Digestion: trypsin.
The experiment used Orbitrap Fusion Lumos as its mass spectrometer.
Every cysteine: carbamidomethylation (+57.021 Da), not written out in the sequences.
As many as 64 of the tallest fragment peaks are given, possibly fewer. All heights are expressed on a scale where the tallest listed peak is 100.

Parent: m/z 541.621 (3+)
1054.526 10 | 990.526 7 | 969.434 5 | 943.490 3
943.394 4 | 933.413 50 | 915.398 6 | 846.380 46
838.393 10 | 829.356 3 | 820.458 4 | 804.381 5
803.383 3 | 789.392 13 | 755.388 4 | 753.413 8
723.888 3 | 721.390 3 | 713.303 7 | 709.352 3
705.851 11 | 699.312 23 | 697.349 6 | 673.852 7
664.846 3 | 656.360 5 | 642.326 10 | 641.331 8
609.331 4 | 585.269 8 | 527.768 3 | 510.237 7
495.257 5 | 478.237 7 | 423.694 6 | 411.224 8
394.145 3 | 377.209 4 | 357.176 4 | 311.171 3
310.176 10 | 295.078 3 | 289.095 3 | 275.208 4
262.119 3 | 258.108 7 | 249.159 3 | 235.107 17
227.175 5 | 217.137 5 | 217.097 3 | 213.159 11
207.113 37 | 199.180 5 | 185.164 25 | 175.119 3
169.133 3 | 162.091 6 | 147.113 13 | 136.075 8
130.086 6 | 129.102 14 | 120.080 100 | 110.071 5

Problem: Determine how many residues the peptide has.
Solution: It has 15 residues.

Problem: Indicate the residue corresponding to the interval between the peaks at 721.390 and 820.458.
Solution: Observed 99.068, residue mass 99.068, matched to valine (V).

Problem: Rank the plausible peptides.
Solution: IVEGAVSM[Oxidation]VDM[Oxidation]ALKK
Estimated confidence: confident, 99%
Other contenders: nothing close

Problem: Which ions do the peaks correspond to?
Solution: [(147.113, "y1"), (275.208, "y2"), (721.390, "y6"), (820.458, "y7"), (1054.526, "y9"), (527.768, "y9²⁺"), (641.331, "y12²⁺"), (705.851, "y13²⁺"), (755.388, "y14²⁺"), (213.159, "b2"), (656.360, "b7"), (129.102, "y1-H2O"), (130.086, "y1-NH3"), (990.526, "y9-CH4SO"), (609.331, "y12-CH4SO²⁺"), (673.852, "y13-CH4SO²⁺"), (185.164, "a2")]

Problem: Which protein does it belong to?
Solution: Band 7 protein (CLI71_06175, A0A2A6EFW7), residues 265 to 279 (other genes whose proteins hold it: 9).

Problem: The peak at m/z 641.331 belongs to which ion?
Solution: m/z 641.331 corresponds to y12²⁺, i.e. the last 12 residues (GAVSMVDMALKK), charge 2+.

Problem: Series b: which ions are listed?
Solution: b2 and b7.